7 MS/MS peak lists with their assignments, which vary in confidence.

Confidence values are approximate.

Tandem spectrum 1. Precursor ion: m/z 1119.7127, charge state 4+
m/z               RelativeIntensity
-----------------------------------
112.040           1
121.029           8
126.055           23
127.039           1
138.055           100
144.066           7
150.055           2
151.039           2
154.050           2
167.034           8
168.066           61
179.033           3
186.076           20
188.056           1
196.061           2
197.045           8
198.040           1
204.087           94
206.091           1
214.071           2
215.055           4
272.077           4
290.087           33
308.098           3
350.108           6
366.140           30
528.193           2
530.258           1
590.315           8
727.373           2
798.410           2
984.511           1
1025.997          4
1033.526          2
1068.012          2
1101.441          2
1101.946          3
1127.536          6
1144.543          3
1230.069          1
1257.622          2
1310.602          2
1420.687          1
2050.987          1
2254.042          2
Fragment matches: no assignments
Sequences that fit: no confident match

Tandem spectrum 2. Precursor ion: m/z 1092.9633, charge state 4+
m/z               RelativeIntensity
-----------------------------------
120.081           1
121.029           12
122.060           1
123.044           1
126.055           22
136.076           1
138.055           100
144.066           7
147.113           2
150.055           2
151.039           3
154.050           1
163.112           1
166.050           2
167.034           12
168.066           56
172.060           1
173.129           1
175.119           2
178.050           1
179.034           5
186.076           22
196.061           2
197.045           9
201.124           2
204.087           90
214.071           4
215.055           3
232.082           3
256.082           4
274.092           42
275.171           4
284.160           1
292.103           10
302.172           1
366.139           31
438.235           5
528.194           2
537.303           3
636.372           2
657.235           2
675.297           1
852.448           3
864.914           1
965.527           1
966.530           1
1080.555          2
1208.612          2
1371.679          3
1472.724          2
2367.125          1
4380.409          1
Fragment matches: no assignments
Sequences that fit: no peptide assigned

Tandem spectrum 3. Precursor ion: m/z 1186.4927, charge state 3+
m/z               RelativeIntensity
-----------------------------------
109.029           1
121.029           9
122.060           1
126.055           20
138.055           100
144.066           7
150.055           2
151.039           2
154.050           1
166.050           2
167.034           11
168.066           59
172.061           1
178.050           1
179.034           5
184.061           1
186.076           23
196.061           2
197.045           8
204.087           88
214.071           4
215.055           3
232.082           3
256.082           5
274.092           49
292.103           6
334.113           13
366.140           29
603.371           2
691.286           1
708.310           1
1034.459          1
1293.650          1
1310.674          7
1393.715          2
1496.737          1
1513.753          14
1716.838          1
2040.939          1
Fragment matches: no assignments
Sequences that fit: no peptide assigned

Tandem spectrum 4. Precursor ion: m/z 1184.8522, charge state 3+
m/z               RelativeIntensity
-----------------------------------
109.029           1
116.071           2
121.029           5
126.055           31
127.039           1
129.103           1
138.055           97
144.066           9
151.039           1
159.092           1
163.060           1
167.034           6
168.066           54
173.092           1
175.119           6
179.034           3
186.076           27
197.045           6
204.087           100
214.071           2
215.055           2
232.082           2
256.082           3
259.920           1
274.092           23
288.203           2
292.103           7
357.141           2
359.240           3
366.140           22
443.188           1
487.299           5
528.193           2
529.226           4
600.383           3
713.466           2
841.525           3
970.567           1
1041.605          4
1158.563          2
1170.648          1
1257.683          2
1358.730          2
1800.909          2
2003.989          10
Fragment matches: 175.119: y1, 288.203: y2, 359.240: y3, 487.299: y4, 600.383: y5, 713.466: y6, 841.525: y7, 970.567: y8, 1041.605: y9, 1170.648: y10, 1257.683: y11, 1358.730: y12, 443.188: b4, 173.092: a2, 138.055: HexNAc fragment oxonium, 144.066: HexNAc fragment oxonium, 168.066: HexNAc-2H2O oxonium, 186.076: HexNAc-H2O oxonium, 204.087: HexNAc oxonium, 274.092: NeuAc-H2O oxonium, 292.103: NeuAc oxonium, 366.140: HexHexNAc oxonium, 528.193: Hex2HexNAc oxonium, 1800.909: Y0, 2003.989: Y1
Sequences that fit:
1) AEN[Glycan:HexNAc4Hex4NeuAc1]QTSEAEQLIQAIR	0.90
Formula: C141H234N28O77

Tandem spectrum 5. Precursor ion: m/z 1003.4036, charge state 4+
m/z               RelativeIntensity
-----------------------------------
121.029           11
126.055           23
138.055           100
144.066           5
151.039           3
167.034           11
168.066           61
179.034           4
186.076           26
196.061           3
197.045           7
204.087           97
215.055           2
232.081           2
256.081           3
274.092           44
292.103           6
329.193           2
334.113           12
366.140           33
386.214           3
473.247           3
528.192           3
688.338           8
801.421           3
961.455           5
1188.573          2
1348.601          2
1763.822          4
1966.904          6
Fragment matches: no assignments
Sequences that fit: no confident match

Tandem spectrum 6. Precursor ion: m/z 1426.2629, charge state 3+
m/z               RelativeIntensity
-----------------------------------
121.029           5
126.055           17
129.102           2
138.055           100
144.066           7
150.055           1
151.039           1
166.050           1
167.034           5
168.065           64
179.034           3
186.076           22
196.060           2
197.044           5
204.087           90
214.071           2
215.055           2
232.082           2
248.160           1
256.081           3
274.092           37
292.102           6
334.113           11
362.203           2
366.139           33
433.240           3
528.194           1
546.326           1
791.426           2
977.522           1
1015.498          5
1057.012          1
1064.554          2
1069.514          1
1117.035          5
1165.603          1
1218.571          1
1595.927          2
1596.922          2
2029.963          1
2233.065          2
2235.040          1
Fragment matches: 248.160: y2, 362.203: y3, 433.240: y4, 546.326: y5, 791.426: y8, 977.522: y10, 1064.554: y11, 1165.603: y12, 129.102: y1-H2O, 138.055: HexNAc fragment oxonium, 144.066: HexNAc fragment oxonium, 168.065: HexNAc-2H2O oxonium, 186.076: HexNAc-H2O oxonium, 204.087: HexNAc oxonium, 274.092: NeuAc-H2O oxonium, 292.102: NeuAc oxonium, 366.139: HexHexNAc oxonium, 528.194: Hex2HexNAc oxonium, 1015.498: Y0^2+, 1117.035: Y1^2+, 1218.571: Y2^2+, 2029.963: Y0, 2233.065: Y1
Sequences that fit:
1) VKDFN[Glycan:HexNAc5Hex4NeuAc2]C[Carbamidomethyl]TTSSVSSALANTK selected as M+1	0.90
Formula: C170H279N31O93S

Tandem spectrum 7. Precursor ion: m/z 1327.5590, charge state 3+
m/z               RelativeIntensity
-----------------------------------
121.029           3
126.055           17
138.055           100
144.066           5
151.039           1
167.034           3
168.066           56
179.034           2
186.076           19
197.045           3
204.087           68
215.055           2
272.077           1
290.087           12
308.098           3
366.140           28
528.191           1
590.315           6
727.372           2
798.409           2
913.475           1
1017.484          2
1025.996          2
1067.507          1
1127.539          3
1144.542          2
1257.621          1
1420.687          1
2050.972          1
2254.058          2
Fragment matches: 590.315: y6, 727.372: y7, 798.409: y8, 1144.542: y11, 1257.621: y12, 1420.687: y13, 138.055: HexNAc fragment oxonium, 144.066: HexNAc fragment oxonium, 168.066: HexNAc-2H2O oxonium, 186.076: HexNAc-H2O oxonium, 204.087: HexNAc oxonium, 290.087: NeuGc-H2O oxonium, 308.098: NeuGc oxonium, 366.140: HexHexNAc oxonium, 528.191: Hex2HexNAc oxonium, 1025.996: Y0^2+, 1127.539: Y1^2+, 2050.972: Y0, 2254.058: Y1
Sequences that fit:
1) SSLN[Glycan:HexNAc4Hex5NeuGc1]QTYIC[Carbamidomethyl]SVAHPASSTK	0.90
Formula: C159H258N30O85S

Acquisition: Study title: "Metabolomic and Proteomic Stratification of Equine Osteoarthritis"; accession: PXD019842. The specimen is from Equus caballus. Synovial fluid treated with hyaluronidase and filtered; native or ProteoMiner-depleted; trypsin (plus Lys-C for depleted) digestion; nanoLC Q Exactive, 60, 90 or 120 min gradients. The proteins were cleaved with trypsin. For these measurements the instrument was Q Exactive.